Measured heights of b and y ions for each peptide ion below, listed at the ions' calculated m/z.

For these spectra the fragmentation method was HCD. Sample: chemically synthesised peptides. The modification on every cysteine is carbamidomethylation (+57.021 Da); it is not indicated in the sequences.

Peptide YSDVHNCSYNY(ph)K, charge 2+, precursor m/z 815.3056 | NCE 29
<peaks>
1240.469, 0.100 = b10
1165.413, 0.800 = y8
1126.426, 0.150 = b9
1028.354, 0.860 = y7
963.362, 0.090 = b8
914.311, 0.240 = y6
876.331, 0.110 = b7
754.281, 0.140 = y5
733.774, 0.540 = y11(2+)
716.300, 0.130 = b6
690.258, 0.440 = y10(2+)
667.249, 0.120 = y4
632.744, 0.810 = y9(2+)
620.738, 0.070 = b10(2+)
602.257, 0.320 = b5
583.210, 1.000 = y8(2+)
504.185, 0.300 = y3
390.142, 0.280 = y2
366.130, 0.440 = b3
147.113, 0.070 = y1
</peaks>

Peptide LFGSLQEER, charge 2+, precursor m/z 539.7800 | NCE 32
<peaks>
965.469, 0.190 = y8
818.400, 1.000 = y7
761.379, 0.110 = y6
674.347, 0.090 = y5
561.263, 0.120 = y4
483.238, 0.060 = y8(2+)
433.204, 0.060 = y3
405.213, 0.010 = b4
318.181, 0.030 = b3
304.162, 0.050 = y2
261.160, 0.150 = b2
175.119, 0.070 = y1
</peaks>

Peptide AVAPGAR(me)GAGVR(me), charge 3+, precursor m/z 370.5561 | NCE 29
<peaks>
519.812, 0.070 = y11(2+)
473.283, 0.100 = y5
470.278, 1.000 = y10(2+)
461.267, 0.060 = b11(2+)
434.759, 0.800 = y9(2+)
386.233, 0.330 = y8(2+)
357.722, 0.030 = y7(2+)
345.224, 0.010 = y3
242.150, 0.040 = b3
189.135, 0.130 = y1
171.113, 0.350 = b2
</peaks>

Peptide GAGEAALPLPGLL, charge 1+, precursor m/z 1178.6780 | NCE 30
<peaks>
1047.583, 0.020 = b12
934.499, 0.020 = b11
780.425, 0.110 = b9
722.481, 0.060 = y7
667.341, 0.200 = b8
609.397, 0.320 = y6
570.288, 0.140 = b7
512.344, 0.060 = y5
457.204, 0.150 = b6
399.260, 1.000 = y4
386.167, 0.040 = b5
315.130, 0.040 = b4
302.207, 0.010 = y3
245.186, 0.030 = y2
</peaks>

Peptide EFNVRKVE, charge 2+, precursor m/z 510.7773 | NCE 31
<peaks>
891.505, 0.209 = y7
873.494, 0.116 = b7
774.426, 0.302 = b6
744.436, 1.000 = y6
630.393, 0.233 = y5
531.325, 0.326 = y4
446.256, 0.326 = y7(2+)
437.251, 0.442 = b7(2+)
391.161, 0.070 = b3
372.722, 0.256 = y6(2+)
277.118, 0.140 = b2
247.129, 0.163 = y2
148.060, 0.279 = y1
</peaks>